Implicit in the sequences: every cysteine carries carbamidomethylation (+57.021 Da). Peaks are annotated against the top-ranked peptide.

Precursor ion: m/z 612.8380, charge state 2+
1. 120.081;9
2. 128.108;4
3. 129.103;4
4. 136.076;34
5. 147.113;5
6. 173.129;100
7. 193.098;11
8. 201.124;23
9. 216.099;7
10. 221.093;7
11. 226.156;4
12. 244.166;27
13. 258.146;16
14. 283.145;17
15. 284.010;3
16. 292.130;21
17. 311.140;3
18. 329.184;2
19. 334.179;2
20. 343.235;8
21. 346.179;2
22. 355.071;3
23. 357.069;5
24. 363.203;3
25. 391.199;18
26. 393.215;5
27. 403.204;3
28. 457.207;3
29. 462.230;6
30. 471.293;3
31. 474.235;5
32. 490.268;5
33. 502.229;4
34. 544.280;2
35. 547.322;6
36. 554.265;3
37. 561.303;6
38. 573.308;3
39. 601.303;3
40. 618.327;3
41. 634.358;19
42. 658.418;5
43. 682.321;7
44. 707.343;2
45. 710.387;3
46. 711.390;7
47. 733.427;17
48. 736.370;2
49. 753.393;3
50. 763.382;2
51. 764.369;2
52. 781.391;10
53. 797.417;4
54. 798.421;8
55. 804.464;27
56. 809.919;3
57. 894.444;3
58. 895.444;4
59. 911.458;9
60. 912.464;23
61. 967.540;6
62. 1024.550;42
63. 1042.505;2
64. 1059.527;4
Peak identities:
* 173.129 = a(2)
* 1024.550 = y(9)
* 136.076 = imm. Y
* 244.166 = y(2)
* 804.464 = y(7)
* 201.124 = b(2)
* 292.130 = internal YQ
* 634.358 = y(5)
* 391.199 = internal VYQ
* 733.427 = y(6)
* 258.146 = b(3)
* 193.098 = internal GY-CO
* 343.235 = y(3)
* 221.093 = internal GY
* 147.113 = y(1)
* 474.235 = b(5)-H2O
* 490.268 = internal VYQV
* 129.103 = y(1)-H2O
* 226.156 = y(2)-H2O
* 471.293 = y(4)
* 573.308 = b(6)-H2O
* 334.179 = internal IGY
* 736.370 = b(7)-H2O
Top hit: SIGYAVYQVPK
Assignment confidence: 0.99
Alternative assignments: nothing close
Mods: none | Theoretical neutral mass: 1223.6550 Da | Backbone bonds with an ion: 9 of 10 | Precursor neutral mass: 1223.661 Da | Order not fixed by the main ion series: S1-I2

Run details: Taxonomy: Homo sapiens. Fragmentation technique: HCD.